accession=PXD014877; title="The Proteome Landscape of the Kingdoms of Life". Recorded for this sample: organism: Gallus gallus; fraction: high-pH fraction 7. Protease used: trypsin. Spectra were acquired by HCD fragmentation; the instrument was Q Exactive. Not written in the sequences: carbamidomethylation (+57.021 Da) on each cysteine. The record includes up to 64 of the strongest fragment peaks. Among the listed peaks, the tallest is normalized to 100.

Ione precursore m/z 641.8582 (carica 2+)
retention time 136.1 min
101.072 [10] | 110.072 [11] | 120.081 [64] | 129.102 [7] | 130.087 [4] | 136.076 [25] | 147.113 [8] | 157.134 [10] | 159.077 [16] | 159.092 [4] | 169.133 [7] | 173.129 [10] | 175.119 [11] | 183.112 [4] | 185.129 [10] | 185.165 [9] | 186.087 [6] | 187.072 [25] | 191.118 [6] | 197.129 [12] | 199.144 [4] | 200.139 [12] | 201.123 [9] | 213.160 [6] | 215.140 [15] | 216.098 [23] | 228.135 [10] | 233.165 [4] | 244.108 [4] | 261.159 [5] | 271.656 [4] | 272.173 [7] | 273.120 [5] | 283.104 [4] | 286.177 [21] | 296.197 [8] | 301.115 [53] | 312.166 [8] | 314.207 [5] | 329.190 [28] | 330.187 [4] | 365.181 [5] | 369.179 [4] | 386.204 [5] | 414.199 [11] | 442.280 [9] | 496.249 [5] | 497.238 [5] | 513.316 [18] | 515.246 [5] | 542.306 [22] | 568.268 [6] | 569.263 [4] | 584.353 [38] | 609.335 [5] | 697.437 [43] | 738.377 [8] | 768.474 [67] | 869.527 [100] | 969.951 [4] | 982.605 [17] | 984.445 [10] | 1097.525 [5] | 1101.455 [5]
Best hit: DANLTALAAIGPR, high
PTMs: none
Calculated monoisotopic mass: 1281.7041 Da
Error: -1.8 ppm
Explained intensity: 65%
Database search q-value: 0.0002
Neutral mass: 1281.702 Da
Fragment ions:
m/z 157.134: int AL-CO
m/z 159.077: a2
m/z 175.119: y1
m/z 185.129: int AL
m/z 186.087: int AN
m/z 187.072: b2
m/z 197.129: int LT-H2O
m/z 200.139: int NL-CO
m/z 215.140: int LT
m/z 228.135: int NL
m/z 272.173: y2
m/z 273.120: a3
m/z 283.104: b3-H2O
m/z 286.177: int LTA
m/z 301.115: b3
m/z 312.166: y3-NH3
m/z 329.190: y3
m/z 386.204: a4
m/z 414.199: b4
m/z 442.280: y4
m/z 497.238: b5-H2O
m/z 513.316: y5
m/z 515.246: b5
m/z 568.268: b6-H2O
m/z 569.263: b6-NH3
m/z 584.353: y6
m/z 697.437: y7
m/z 768.474: y8
m/z 869.527: y9
m/z 982.605: y10